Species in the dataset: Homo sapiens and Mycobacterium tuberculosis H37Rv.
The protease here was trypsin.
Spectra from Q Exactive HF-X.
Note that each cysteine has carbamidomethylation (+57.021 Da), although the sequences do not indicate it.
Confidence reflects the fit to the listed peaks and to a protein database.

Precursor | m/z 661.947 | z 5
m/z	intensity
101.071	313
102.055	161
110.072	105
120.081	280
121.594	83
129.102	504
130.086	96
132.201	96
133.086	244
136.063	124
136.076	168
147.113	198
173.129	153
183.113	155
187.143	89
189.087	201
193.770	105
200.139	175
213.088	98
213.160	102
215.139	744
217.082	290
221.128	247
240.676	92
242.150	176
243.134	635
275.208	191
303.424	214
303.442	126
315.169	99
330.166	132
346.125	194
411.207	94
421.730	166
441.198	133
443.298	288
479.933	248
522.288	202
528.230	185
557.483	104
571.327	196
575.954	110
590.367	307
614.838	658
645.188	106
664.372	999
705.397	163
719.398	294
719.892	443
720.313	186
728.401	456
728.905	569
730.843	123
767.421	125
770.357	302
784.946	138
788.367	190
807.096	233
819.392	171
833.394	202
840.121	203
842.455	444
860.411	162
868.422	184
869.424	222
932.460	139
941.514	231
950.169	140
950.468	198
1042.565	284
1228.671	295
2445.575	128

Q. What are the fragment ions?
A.
147.113  y1 +K
275.208  y2 +K
443.298  y4 +PA
590.367  y5 +F
705.397  y6 +D
842.455  y7 +H
421.730  y7^2+
941.514  y8 +V
1042.565  y9 +T
571.327  y10^2+ +V
1228.671  y11 +S
614.838  y11^2+
664.372  y12^2+ +V
728.401  y13^2+ +Q
784.946  y14^2+ +I
807.096  y23^3+
840.121  y24^3+ +V
243.134  b2 +LE
330.166  b3 +S
788.367  b7
869.424  b17^2+
129.102  y1-H2O
130.086  y1-NH3
719.398  y13-H2O^2+
719.892  y13-NH3^2+
441.198  b4-H2O
770.357  b7-H2O
860.411  b17-H2O^2+
215.139  a2
189.087  internal ES-CO
200.139  internal AK
213.160  internal VL
217.082  internal ES
242.150  internal IQ
315.169  internal QVS
346.125  internal ESE
101.071  immonium Q
102.055  immonium E
110.072  immonium H
120.081  immonium F
728.905  y13^2+ M+1

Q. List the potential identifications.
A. LESEETVVLEAHGGQGTIQVSVTVHDFPAKK, 99%

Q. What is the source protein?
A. Complement C3 (C3, Q2UVX4, Bos taurus), residues 36 to 66.

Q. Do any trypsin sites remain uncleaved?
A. It contains 1, located after K30.

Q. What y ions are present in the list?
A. y1, y2, y4, y5, y6, y7, y8, y9, y10, y11, y12, y13, y14, y23 and y24.

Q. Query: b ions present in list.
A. b2, b3, b7 and b17.